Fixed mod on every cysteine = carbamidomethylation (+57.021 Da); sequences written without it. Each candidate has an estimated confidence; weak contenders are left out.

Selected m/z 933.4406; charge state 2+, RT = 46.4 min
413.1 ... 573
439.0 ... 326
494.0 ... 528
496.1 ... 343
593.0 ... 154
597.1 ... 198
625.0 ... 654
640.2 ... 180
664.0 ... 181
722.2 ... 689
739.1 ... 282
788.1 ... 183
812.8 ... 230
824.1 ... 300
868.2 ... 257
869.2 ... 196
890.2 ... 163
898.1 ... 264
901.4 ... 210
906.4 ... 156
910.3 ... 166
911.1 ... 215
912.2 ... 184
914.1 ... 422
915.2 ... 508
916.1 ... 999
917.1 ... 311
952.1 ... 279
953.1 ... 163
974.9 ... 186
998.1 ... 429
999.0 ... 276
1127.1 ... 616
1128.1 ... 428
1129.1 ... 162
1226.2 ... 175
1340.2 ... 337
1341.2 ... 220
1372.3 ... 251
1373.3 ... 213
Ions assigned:
y4+	494.0
y5+	593.0
y6+	664.0
y7+	824.1
y8+	911.1
y9+	998.1
y10+	1127.1
y11+	1226.2
y12+	1340.2
b6+	640.2
b7+	739.1
b8+	868.2
b13+	1372.3
b7-NH3+	722.2
y9+ 13C	999.0
y10+ 13C	1128.1
y12+ 13C	1341.2
b13+ 13C	1373.3
Putative IDs:
* IAEIVNVESSCAVDGM[Oxidation]R [confident]
Chemical formula: C75H128N22O29S2
Intensity explained: 45%
Observed mass: 1864.867 Da
Order not shown by the fragments: I1-V5, D14-R17

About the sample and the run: Digestion: trypsin. Note that fragmentation was by CID. MS2 resolution: low (0.5 m/z tolerance).